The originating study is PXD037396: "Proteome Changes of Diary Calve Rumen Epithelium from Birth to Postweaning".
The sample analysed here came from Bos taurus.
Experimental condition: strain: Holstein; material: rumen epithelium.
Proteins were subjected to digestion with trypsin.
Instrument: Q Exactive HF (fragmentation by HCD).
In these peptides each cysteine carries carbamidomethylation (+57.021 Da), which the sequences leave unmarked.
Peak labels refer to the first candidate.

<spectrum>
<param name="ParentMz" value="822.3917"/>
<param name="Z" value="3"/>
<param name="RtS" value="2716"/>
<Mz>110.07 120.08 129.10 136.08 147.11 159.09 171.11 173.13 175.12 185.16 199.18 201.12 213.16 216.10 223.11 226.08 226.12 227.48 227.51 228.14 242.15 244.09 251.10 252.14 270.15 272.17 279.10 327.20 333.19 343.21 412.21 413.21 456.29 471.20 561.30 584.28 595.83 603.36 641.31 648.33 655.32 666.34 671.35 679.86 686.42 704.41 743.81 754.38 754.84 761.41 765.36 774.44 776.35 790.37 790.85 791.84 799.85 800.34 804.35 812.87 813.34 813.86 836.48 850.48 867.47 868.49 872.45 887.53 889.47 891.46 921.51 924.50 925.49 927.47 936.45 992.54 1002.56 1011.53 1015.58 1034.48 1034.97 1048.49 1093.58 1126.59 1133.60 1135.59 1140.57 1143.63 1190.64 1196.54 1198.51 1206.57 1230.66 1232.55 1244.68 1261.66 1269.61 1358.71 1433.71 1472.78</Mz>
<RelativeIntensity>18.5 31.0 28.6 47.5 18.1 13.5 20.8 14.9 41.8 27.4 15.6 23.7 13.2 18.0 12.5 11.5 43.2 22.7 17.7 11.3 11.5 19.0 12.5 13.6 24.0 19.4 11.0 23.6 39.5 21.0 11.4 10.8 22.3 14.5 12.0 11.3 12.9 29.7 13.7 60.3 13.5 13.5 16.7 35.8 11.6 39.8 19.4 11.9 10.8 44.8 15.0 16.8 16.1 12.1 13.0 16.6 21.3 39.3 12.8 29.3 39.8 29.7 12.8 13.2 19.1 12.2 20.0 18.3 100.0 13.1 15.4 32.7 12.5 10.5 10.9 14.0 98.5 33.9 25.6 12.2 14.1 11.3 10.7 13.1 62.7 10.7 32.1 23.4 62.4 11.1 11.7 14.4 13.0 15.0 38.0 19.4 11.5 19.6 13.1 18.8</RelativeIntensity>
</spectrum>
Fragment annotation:
y1 +R	175.12
y2 +P	272.17
y3 +A	343.21
y4 +I	456.29
y5 +F	603.36
y6 +T	704.41
y7 +Y	867.47
y8 +G	924.50
y9 +S	1011.53
y10 +E	1140.57
y11 +E	1269.61
b2 +YS	251.10
b9	1048.49
b14-NH3 2+	790.85
a2	223.11
immonium F	120.08
immonium Y	136.08
Proposed peptide: YSETLKPDNFEESGYTFIAPR via the M+1 peak, toss-up, 50%; or YSETLKPDN(+0.98)FEESGYTFIAPR, long shot, 30%